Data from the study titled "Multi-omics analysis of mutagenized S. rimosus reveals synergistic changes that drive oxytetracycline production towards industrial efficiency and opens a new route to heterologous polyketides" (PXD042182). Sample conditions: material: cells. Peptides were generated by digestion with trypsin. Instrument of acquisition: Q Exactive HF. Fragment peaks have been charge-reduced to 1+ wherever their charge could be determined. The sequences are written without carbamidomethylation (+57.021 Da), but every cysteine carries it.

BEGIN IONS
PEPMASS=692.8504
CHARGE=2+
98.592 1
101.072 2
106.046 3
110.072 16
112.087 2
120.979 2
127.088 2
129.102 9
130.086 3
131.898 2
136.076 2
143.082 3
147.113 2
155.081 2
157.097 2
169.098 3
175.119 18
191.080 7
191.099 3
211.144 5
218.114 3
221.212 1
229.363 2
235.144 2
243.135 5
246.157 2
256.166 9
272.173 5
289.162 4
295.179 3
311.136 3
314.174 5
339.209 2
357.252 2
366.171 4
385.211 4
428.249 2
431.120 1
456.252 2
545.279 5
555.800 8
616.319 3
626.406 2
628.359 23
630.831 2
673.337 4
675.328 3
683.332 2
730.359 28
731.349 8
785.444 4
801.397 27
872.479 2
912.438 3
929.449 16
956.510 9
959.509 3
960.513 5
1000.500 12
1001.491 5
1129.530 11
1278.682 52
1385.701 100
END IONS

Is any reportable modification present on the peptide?
No modifications to list.

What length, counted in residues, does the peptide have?
It has 15 residues.

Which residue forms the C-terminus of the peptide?
R, that is, arginine.

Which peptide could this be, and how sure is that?
AALEAQAGGAGAQNR
Confidence: secure

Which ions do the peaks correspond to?
imm. Q at 101.072 | imm. R-17 at 112.087 | b2 at 143.082 | y1 at 175.119 | b3 at 256.166 | y2 at 289.162 | int ALE at 314.174 | b4 at 385.211 | a5 at 428.249 | b5 at 456.252 | y5 at 545.279 | y6 at 616.319 | y7 at 673.337 | y8 at 730.359 | y9 at 801.397 | y10-17 at 912.438 | y10 at 929.449 | y11 at 1000.500 | y12 at 1129.530

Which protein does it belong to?
histidine kinase (SRIMR7_11495, A0ABY3YXK3), residues 766 to 780.